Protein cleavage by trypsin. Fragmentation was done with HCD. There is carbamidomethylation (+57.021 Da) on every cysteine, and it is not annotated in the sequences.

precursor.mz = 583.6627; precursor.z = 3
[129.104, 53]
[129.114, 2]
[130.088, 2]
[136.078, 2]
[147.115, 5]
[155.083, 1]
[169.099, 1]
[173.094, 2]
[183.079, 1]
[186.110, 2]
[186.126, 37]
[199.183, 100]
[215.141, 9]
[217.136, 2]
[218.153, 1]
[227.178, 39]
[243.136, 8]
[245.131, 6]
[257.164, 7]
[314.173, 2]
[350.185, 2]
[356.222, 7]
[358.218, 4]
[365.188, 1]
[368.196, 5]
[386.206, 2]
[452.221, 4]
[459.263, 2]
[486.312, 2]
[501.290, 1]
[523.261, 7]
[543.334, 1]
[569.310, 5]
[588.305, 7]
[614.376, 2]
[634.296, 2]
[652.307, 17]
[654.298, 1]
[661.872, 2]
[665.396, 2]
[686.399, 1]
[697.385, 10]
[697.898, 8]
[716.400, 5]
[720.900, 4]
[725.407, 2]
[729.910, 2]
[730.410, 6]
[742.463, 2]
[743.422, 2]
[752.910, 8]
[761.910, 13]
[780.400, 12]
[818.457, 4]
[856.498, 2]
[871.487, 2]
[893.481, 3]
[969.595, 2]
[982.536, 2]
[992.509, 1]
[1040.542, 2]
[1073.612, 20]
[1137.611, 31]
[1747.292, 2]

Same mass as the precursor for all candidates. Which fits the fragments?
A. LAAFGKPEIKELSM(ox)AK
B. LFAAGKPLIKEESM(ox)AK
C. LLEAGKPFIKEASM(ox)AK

Pick C, LLEAGKPFIKEASM(ox)AK.

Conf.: 0.99
Fragment annotation: 199.183: a2, 129.104: y1-H2O, 227.178: b2, 186.126: internal-GK, 1137.611: y10, 1073.612: y10-CH4SO, 652.307: y6, 761.910: y14²⁺, 780.400: y7, 697.385: y13²⁺, 215.141: internal-LE-CO, 752.910: y14-H2O²⁺, 243.136: internal-LE, 523.261: y5, 356.222: b3, 257.164: internal-AGK, 588.305: y6-CH4SO, 245.131: internal-PF, 569.310: y10²⁺, 147.115: y1, 716.400: y7-CH4SO, 452.221: y4, 818.457: y15²⁺, 358.218: internal-PFI, 893.481: y8, 729.910: y14-CH4SO²⁺, 486.312: internal-KPFI, 856.498: b8, 217.136: internal-PF-CO, 459.263: y5-CH4SO, 634.296: y6-H2O, 130.088: y1-NH3, 969.595: b9, 386.206: internal-EAGK, 661.872: y12²⁺, 314.173: internal-LEA, 218.153: y2, 686.399: internal-PFIKEA, 365.188: y3